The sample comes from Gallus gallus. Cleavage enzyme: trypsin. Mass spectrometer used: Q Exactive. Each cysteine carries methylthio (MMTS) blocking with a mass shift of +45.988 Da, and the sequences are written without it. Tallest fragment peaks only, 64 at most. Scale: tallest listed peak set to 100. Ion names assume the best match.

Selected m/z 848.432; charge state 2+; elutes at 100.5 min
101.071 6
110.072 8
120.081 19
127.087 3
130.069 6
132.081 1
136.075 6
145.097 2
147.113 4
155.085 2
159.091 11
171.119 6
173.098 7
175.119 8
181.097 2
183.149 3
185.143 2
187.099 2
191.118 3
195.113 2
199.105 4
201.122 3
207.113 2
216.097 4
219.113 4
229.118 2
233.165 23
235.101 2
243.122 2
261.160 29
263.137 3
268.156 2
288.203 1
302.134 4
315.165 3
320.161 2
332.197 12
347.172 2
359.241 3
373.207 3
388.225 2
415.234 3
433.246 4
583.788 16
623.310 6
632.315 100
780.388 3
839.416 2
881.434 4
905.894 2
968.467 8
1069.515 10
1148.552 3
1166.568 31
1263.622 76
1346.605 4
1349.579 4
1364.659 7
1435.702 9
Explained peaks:
- y1, 175.119
- y2, 288.203
- y3, 359.241
- y6, 780.388
- y7, 881.434
- y8, 968.467
- y9, 1069.515
- y10, 1166.568
- y10^2, 583.788
- y11, 1263.622
- y11^2, 632.315
- y12, 1364.659
- y13, 1435.702
- b2, 261.160
- b3, 332.197
- b4, 433.246
- y10-H2O, 1148.552
- y11-H2O^2, 623.310
- b4-H2O, 415.234
- a2, 233.165
- internal FA-CO, 191.118
- internal PP, 195.113
- internal FA, 219.113
- internal FAT, 320.161
- F immonium, 120.081
- Y immonium, 136.075
Candidate: LFATPPTSTYEEALR
ID confidence: very strong, 99%
PTMs: none
Molecular formula: C77H118N18O25
Monoisotopic mass: 1694.8516 Da
Share of listed intensity explained: 77%
Backbone bonds with an ion: 11 of 14
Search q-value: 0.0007
Cleavage: one end was not made by the enzyme